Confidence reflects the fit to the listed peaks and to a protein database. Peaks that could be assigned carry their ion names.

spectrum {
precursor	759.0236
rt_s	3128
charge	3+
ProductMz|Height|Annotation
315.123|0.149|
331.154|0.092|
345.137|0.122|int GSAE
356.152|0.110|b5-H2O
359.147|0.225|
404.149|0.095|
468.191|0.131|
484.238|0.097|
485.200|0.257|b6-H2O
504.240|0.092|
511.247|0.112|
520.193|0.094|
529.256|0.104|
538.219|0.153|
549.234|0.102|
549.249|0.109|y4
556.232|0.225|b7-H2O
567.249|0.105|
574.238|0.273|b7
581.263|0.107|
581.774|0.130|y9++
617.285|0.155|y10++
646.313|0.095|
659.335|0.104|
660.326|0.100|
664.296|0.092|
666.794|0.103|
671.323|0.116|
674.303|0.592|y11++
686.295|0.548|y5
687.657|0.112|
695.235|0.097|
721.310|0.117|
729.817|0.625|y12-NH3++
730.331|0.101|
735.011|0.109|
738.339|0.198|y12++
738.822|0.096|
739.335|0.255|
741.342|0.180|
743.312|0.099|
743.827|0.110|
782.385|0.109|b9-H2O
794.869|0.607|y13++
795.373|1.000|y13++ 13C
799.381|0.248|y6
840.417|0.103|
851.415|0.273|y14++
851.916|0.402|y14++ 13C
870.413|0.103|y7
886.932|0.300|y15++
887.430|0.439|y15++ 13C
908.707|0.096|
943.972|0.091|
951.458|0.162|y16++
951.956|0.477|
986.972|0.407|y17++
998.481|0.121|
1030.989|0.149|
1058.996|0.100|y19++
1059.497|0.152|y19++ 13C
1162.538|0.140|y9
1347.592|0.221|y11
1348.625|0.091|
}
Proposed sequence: GTGSAEALLQNAYQ[Deamidated]AIHNEMR
Posterior probability: 50%
Also possible: GTGSAEALLQN[Deamidated]AYQAIHNEMR (30%)
Same sequence; the site is what is uncertain.

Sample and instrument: Conditions of this sample: organism: Macaca fascicularis; material: sperm. Cleaved with trypsin. Source instrument: timsTOF Pro.